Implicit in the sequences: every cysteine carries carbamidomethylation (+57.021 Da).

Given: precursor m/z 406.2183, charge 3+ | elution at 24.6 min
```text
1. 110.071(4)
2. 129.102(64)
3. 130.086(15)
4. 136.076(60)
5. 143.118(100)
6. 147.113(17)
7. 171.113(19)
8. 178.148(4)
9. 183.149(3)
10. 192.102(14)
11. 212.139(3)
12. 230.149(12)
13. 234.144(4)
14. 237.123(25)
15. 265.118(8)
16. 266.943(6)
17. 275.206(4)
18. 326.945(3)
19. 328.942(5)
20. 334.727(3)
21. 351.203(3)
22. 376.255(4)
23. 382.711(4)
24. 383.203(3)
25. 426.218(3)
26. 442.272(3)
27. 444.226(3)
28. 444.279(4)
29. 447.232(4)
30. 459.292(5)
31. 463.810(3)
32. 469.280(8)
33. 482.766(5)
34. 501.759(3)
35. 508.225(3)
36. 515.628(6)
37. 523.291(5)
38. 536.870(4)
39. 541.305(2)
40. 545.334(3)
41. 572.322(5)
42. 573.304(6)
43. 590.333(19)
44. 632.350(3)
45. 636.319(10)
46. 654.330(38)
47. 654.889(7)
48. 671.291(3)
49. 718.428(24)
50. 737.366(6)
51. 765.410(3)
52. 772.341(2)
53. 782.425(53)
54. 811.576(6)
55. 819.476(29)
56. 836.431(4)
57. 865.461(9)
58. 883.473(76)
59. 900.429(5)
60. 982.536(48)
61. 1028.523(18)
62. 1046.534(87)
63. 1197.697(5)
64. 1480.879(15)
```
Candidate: AVYTKMM[Oxidation]TKK
Est. probability: 98%
Chemical formula: C53H93N13O15S2
Calculated monoisotopic mass: 1215.6356 Da
Mass error: -2.0 ppm
Matched intensity: 83%
Bond coverage: 9 of 9
From protein: Glucose-6-phosphate 1-dehydrogenase (G6PD, P11413)
Location: 399-408
Species: Homo sapiens
Measured neutral mass: 1215.633 Da
Residues whose order the peaks leave open: none
Interpreted peaks: {"129.102": "y1-18", "130.086": "y1-17", "136.076": "Imm-Y", "143.118": "a2", "147.113": "y1", "171.113": "b2", "212.139": "internal TK-18", "230.149": "internal TK", "237.123": "internal YT-28", "265.118": "internal YT", "275.206": "y2", "376.255": "y3", "382.711": "y6-18(2+)", "383.203": "y6-17(2+)", "459.292": "y4-64", "508.225": "internal TKMM[Oxidation]", "523.291": "y4", "541.305": "y9-64(2+)", "573.304": "y9(2+)", "590.333": "y5-64", "636.319": "y5-18", "654.330": "y5", "718.428": "y6-64", "782.425": "y6", "819.476": "y7-64", "865.461": "y7-18", "883.473": "y7", "982.536": "y8-64", "1028.523": "y8-18", "1046.534": "y8"}

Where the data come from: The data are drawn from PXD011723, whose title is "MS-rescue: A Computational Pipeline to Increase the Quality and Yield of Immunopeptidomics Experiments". The sample comes from Homo sapiens. Protease treatment was omitted before the peptides were measured. Instrument used: Orbitrap Fusion Lumos.